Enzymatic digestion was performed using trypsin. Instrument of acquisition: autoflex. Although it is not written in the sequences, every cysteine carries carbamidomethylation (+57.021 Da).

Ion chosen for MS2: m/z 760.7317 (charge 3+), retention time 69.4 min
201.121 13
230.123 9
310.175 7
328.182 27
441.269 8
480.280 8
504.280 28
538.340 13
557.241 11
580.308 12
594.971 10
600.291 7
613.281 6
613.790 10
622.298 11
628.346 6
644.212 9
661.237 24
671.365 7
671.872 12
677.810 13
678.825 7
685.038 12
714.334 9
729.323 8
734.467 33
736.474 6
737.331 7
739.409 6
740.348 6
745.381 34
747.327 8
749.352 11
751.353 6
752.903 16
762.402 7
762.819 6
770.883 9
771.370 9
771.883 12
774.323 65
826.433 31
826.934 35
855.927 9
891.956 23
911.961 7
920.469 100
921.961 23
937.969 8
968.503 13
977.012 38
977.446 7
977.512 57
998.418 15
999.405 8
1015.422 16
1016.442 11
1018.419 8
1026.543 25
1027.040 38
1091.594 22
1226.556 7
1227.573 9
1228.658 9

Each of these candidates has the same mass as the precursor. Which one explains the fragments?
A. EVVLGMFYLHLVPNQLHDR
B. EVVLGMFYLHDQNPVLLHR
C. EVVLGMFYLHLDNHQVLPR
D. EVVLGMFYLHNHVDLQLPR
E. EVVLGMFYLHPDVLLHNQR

It's B: EVVLGMFYLHDQNPVLLHR.

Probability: 99%
Assigned peaks: 920.469 is y15^2, 977.512 is y16^2 13C, 1027.040 is y17^2 13C, 977.012 is y16^2, 826.934 is y13^2 13C, 734.467 is y6, 826.433 is y13^2, 328.182 is b3, 1026.543 is y17^2, 891.956 is y14^2, 1091.594 is y9, 752.903 is y12^2, 968.503 is y16-17^2, 538.340 is y4, 201.121 is a2, 1228.658 is y10, 441.269 is b4, 480.280 is b5-18, 911.961 is y15-17^2, 310.175 is b3-18, 671.365 is y11^2